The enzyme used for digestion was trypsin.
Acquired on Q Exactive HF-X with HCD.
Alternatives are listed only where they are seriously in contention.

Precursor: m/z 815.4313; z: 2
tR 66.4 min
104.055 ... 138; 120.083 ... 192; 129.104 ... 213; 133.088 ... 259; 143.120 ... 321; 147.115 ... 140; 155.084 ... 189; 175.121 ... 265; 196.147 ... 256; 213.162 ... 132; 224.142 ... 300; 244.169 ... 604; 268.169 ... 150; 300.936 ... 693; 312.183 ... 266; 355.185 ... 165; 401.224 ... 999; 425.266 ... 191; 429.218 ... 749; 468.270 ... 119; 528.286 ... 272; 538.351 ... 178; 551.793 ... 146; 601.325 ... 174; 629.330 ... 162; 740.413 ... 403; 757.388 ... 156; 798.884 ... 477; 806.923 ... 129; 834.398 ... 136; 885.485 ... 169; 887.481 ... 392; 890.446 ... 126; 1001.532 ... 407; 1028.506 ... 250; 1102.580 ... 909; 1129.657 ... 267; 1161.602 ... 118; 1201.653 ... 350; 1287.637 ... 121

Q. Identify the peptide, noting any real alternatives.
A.
* [-17.0265]-QFGIVTNFSDLLHR, 0.99

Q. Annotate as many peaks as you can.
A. {"120.083": "F immonium", "175.121": "y1", "213.162": "int. IV", "312.183": "y2", "401.224": "a4", "425.266": "y3", "429.218": "b4", "528.286": "b5", "538.351": "y4", "551.793": "y9^2", "601.325": "y10^2", "629.330": "b6", "740.413": "y6", "806.923": "precursor-NH3^2", "887.481": "y7", "890.446": "b8", "1001.532": "y8", "1102.580": "y9", "1201.653": "y10"}

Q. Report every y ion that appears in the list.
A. y1, y2, y3, y4, y6, y7, y8, y9 and y10.

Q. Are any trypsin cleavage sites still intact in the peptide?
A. Zero missed sites.

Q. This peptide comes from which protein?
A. Diacylglycerol kinase family protein (KII88_07830, A0AB35G0W2, Leuconostoc gelidum), residues 142 to 155; number of other genes with the same peptide: 2.